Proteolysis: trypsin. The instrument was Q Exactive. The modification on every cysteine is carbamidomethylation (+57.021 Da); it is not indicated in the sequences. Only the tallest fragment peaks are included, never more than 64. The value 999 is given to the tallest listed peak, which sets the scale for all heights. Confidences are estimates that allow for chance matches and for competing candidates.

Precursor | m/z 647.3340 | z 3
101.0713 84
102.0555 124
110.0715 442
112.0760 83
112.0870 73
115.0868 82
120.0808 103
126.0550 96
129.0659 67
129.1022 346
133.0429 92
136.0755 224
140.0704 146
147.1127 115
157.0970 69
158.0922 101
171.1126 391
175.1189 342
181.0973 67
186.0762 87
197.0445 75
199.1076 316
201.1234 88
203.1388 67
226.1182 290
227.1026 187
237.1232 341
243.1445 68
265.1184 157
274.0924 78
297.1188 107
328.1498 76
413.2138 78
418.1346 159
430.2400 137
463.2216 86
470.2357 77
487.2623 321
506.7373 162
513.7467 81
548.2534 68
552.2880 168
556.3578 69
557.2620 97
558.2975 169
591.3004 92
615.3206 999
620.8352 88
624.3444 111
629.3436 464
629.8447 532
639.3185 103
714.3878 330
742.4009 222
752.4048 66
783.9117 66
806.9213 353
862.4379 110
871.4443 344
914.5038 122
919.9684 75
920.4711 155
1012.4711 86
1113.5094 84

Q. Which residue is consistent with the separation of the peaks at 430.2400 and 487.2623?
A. The gap equals 57.0223 and corresponds to glycine (G), which has a residue mass of 57.0215.

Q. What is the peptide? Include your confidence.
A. TPEEAQRVDSLVGAGPASR [firm, 99%]

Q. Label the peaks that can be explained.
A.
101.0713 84 imm Q
102.0555 124 imm E
110.0715 442 ?
112.0760 83 ?
112.0870 73 imm R-NH3
115.0868 82 ?
120.0808 103 ?
126.0550 96 ?
129.0659 67 internal GA
129.1022 346 internal VG-CO
133.0429 92 ?
136.0755 224 ?
140.0704 146 ?
147.1127 115 ?
157.0970 69 internal VG
158.0922 101 y1-NH3
171.1126 391 a2
175.1189 342 y1
181.0973 67 b2-H2O
186.0762 87 ?
197.0445 75 ?
199.1076 316 b2
201.1234 88 internal SL
203.1388 67 ?
226.1182 290 internal AGP
227.1026 187 internal PE
237.1232 341 ?
243.1445 68 ?
265.1184 157 ?
274.0924 78 ?
297.1188 107 ?
328.1498 76 b3
413.2138 78 y4-NH3
418.1346 159 ?
430.2400 137 y4
463.2216 86 ?
470.2357 77 y5-NH3
487.2623 321 y5
506.7373 162 ?
513.7467 81 b9^2
548.2534 68 b10-H2O^2
552.2880 168 ?
556.3578 69 ?
557.2620 97 b10^2
558.2975 169 y6
591.3004 92 ?
615.3206 999 y7
620.8352 88 ?
624.3444 111 ?
629.3436 464 ?
629.8447 532 ?
639.3185 103 ?
714.3878 330 y8
742.4009 222 y15^2
752.4048 66 ?
783.9117 66 ?
806.9213 353 y16^2
862.4379 110 y17-H2O^2
871.4443 344 y17^2
914.5038 122 y10
919.9684 75 y18^2
920.4711 155 y18^2 M+1
1012.4711 86 ?
1113.5094 84 b10

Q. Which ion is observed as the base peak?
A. The annotation at m/z 615.3206 is y7, which stands for the last 7 residues (GAGPASR), charge 1+.

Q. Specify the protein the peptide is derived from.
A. Endosialin (CD248, A0A3Q2HA78), residues 63 to 81.

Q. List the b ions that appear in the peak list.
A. b2, b3, b9 and b10.

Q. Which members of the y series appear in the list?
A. y1, y4, y5, y6, y7, y8, y10, y15, y16, y17 and y18.